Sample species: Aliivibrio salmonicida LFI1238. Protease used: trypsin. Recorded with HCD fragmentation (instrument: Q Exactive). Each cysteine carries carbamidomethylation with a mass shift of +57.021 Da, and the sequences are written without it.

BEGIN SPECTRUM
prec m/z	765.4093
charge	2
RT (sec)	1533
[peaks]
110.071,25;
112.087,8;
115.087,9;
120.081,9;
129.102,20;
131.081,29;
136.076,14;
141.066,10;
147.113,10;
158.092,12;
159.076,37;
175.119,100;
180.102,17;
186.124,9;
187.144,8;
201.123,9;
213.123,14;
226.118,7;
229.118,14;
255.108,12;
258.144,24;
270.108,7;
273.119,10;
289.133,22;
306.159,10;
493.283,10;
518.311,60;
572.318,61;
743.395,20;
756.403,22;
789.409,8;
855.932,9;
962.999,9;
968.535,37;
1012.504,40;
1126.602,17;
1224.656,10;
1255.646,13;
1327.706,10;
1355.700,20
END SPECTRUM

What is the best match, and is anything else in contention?
SAVEGTPVRDLVMR
Reliability: secure

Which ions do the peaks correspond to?
imm R-NH3 112.087, a2 131.081, b2-H2O 141.066, y1-NH3 158.092, b2 159.076, y1 175.119, int VE-CO 201.123, int VE 229.118, b3 258.144, y2-NH3 289.133, y2 306.159, y8^2 493.283, y4 518.311, y10^2 572.318, parent-H2O^2 756.403, y8-NH3 968.535, b10 1012.504, y10-NH3 1126.602, b12 1224.656, y11-NH3 1255.646, a13 1327.706, b13 1355.700

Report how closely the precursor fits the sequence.
Compared with the calculated m/z (765.4089), the error amounts to +0.6 ppm.

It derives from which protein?
inorganic diphosphatase (ppaC, B6ES08), residues 187 to 200.

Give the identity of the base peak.
m/z 175.119 is y1: the last residue (R), charge 1+.